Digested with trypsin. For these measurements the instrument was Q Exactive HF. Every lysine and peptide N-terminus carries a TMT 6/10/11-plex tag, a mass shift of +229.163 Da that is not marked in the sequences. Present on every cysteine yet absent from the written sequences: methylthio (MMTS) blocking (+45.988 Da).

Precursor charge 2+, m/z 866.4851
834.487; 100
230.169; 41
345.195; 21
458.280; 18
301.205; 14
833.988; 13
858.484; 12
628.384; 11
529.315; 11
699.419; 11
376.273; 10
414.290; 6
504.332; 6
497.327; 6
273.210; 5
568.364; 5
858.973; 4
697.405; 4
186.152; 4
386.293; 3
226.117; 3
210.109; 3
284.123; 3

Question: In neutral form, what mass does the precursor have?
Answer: 1730.956 Da, the result of (m/z minus 1.00728) times 2.

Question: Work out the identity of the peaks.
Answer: [(376.27, "y1"), (345.20, "b1"), (458.28, "b2"), (529.32, "b3"), (628.38, "b4"), (699.42, "b5"), (834.49, "precursor-CH4SO²⁺"), (226.12, "int. AGP"), (284.12, "int. GPE"), (230.17, "whole tag")]

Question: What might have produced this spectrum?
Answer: DLAVAGPEM(+15.99)QVK
Confidence: very strong, 98%
Next best: none close

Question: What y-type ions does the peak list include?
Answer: y1.

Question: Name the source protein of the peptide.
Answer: Major vault protein (Mvp, Q9EQK5, Mus musculus), residues 809 to 820; number of other genes with the same peptide: 1.

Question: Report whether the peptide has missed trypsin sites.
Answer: No site was missed.